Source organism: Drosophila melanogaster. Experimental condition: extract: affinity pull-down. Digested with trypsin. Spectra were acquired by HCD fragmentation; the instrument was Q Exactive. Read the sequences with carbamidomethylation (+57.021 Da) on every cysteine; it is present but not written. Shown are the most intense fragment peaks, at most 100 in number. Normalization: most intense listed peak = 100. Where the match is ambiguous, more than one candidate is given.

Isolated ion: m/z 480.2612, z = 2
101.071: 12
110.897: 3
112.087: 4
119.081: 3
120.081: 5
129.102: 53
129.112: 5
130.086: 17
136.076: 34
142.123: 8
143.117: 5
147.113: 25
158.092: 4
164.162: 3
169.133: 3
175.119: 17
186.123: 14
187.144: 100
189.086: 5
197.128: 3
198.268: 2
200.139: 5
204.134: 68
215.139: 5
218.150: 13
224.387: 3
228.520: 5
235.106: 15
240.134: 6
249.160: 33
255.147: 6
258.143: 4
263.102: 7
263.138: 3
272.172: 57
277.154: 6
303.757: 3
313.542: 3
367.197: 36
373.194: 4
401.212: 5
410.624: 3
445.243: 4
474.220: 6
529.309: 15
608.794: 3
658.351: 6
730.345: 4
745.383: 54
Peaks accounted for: 175.119: y1, 272.172: y2, 401.212: y3, 529.309: y4, 658.351: y5, 745.383: y6, 373.194: y6^2+, 215.139: b2, 158.092: y1-NH3, 255.147: y2-NH3, 197.128: b2-H2O, 187.144: a2, 474.220: internal SEKE, 112.087: R-NH3 immonium, 129.112: R immonium
ID: TISEKEPR [99%]
PTMs: none
Chemical formula: C40H70N12O15
Monoisotopic mass: 958.5084 Da
Precursor mass error: -0.5 ppm
Cleavages seen: 6 of 7
Protein match: Aquaporin (AQP, Q7KY01)
Residues: 174-181
Measured neutral mass: 958.508 Da